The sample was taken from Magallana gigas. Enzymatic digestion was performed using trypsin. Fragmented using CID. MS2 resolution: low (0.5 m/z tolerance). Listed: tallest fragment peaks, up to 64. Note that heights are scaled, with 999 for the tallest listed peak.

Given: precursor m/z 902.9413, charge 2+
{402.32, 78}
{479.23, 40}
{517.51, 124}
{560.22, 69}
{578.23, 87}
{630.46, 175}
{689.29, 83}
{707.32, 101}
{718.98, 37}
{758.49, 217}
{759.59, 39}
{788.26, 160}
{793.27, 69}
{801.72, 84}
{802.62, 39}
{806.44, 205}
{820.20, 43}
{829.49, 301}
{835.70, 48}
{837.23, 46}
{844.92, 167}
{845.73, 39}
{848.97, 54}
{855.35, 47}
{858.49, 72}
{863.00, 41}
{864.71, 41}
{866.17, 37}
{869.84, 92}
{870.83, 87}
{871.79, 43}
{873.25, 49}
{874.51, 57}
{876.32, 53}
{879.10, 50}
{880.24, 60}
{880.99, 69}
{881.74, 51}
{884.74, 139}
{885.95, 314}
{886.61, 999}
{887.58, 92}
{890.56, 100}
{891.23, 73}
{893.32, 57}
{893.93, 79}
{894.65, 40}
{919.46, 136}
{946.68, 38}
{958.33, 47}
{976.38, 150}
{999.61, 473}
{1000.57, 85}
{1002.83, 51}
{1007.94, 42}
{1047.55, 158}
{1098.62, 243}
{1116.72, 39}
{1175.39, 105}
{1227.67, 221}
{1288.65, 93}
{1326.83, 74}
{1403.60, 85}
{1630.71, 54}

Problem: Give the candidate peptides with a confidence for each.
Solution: SM(ox)EDVEVIGAQIDNLR
Chance of being right: 99%

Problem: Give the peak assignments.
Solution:
886.61  y8
999.61  y9
829.49  y7
1098.62  y10
1227.67  y11
758.49  y6
806.44  b7
630.46  y5
788.26  b7-18
1047.55  b10
976.38  b9
919.46  b8
517.51  y4
707.32  b6
1288.65  b12
887.58  y8 13C
578.23  b5
1000.57  y9 13C
1403.60  b13
689.29  b6-18
402.32  y3
1326.83  y12
560.22  b5-18
1630.71  b15
479.23  b4
759.59  y6 13C